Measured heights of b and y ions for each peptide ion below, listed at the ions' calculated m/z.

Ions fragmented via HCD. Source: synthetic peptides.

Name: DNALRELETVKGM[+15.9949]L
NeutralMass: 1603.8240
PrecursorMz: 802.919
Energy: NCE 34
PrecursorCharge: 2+
mz_array: [132.102, 230.077, 279.137, 301.114, 336.159, 414.198, 464.254, 521.762, 563.322, 570.299, 571.296, 635.344, 663.854, 664.370, 699.342, 737.372, 745.406, 812.426, 941.469, 1042.516, 1141.585, 1269.680, 1326.701]
intensity_array: [13, 27, 23, 24, 14, 4, 58, 5, 10, 13, 5, 6, 66, 28, 13, 19, 13, 22, 66, 82, 100, 41, 7]
ion: ["y1", "b2", "y2", "b3", "y3", "b4", "y4", "b9^2+", "y5", "b5", "b10^2+", "b11^2+", "b12^2+", "y6", "b6", "b13^2+", "y13^2+", "b7", "b8", "b9", "b10", "b11", "b12"]

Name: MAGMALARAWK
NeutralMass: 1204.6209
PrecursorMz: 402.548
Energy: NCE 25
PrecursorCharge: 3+
mz_array: [147.113, 203.085, 260.106, 333.192, 372.729, 404.229, 408.248, 473.768, 502.279, 537.797, 560.330, 631.367, 744.452, 815.489, 946.529]
intensity_array: [7, 12, 14, 3, 3, 8, 15, 11, 77, 100, 3, 17, 15, 19, 2]
ion: ["y1", "b2", "b3", "y2", "y6^2+", "y3", "y7^2+", "y8^2+", "y9^2+", "y10^2+", "y4", "y5", "y6", "y7", "y8"]

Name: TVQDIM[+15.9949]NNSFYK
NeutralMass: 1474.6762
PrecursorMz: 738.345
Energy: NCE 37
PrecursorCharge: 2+
mz_array: [147.113, 201.123, 310.176, 329.182, 444.209, 457.245, 544.277, 658.320, 772.362, 919.398, 1032.482, 1147.509, 1275.567]
intensity_array: [70, 86, 100, 17, 22, 45, 61, 58, 46, 24, 12, 13, 4]
ion: ["y1", "b2", "y2", "b3", "b4", "y3", "y4", "y5", "y6", "y7", "y8", "y9", "y10"]

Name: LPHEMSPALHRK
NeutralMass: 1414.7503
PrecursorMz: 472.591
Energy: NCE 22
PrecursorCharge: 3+
mz_array: [211.144, 277.182, 348.203, 361.227, 396.689, 440.273, 470.263, 534.785, 553.357, 603.314, 651.840, 863.408]
intensity_array: [18, 6, 6, 12, 6, 24, 18, 29, 12, 100, 29, 6]
ion: ["b2", "y4^2+", "b3", "y6^2+", "b7^2+", "y3", "y8^2+", "y9^2+", "y4", "y10^2+", "y11^2+", "b8"]